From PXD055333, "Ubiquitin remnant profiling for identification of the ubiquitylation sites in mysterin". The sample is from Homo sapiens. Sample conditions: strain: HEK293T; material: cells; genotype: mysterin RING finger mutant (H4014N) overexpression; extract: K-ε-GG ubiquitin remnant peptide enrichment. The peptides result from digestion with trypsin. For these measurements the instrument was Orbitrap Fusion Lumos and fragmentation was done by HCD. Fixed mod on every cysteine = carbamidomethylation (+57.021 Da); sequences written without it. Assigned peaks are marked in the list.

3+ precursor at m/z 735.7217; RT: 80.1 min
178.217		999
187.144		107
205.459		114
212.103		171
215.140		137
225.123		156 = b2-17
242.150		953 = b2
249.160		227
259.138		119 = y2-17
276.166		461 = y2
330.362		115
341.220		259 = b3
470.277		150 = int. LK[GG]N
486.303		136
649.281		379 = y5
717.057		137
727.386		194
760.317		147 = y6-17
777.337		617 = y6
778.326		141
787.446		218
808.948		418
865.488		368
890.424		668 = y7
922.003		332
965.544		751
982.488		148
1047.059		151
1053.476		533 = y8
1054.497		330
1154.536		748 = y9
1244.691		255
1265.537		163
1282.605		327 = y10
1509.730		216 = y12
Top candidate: IQVLK[GG]NLQTYLQEEDTR
Confidence in the match: confident
Backbone bonds with an ion: 10 of 16 | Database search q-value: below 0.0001 | Measured neutral mass: 2204.143 Da